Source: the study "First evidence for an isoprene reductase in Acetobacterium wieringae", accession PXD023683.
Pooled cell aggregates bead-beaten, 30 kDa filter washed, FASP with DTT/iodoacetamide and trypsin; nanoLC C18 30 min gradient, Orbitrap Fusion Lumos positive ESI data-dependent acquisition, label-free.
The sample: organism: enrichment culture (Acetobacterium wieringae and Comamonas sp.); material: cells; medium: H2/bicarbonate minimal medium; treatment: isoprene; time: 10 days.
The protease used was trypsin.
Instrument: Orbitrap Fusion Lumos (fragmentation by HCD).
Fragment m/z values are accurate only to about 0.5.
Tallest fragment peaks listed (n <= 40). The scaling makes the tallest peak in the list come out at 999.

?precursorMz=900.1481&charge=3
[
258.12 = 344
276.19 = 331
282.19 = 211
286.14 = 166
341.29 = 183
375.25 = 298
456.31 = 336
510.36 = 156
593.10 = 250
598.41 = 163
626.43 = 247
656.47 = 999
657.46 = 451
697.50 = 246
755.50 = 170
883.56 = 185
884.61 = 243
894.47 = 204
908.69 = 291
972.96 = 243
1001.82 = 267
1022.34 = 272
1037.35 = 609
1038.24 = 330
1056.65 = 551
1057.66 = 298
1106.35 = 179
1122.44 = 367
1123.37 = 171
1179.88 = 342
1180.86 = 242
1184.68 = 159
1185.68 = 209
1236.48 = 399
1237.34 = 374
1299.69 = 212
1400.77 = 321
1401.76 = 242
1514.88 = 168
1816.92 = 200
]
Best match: KVIDGIAWSNTLTDKGDEVPALVEK
Match probability: 99%
Molecular formula: C120H196N30O40
Calculated monoisotopic mass: 2697.4225 Da
Precursor error: -0.0 ppm
Explained intensity: 81%
Cleavages seen: 17 of 24
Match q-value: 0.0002
Order not fixed by the main ion series: K1-V2, G5-I6, S9-T11, G16-D17, P20-A21, E24-K25
Explained peaks:
| m/z | ion |
|---|---|
| 276.19 | y2 |
| 341.29 | b3 |
| 375.25 | y3 |
| 456.31 | b4 |
| 593.10 | y11 2+ |
| 598.41 | a6 |
| 626.43 | b6 |
| 656.47 | y6 |
| 657.46 | y6 isotope |
| 697.50 | b7 |
| 755.50 | y7 |
| 883.56 | b8 |
| 884.61 | y8 |
| 894.47 | precursor-H2O 3+ |
| 908.69 | y17 2+ |
| 972.96 | b18 2+ |
| 1001.82 | y18 2+ |
| 1022.34 | b19 2+ |
| 1037.35 | y19 2+ |
| 1056.65 | y10 |
| 1057.66 | y10 isotope |
| 1106.35 | b21 2+ |
| 1122.44 | y21 2+ |
| 1179.88 | y22 2+ |
| 1184.68 | y11 |
| 1185.68 | b11 |
| 1236.48 | y23 2+ |
| 1299.69 | y12 |
| 1400.77 | y13 |
| 1401.76 | y13 isotope |
| 1514.88 | b14 |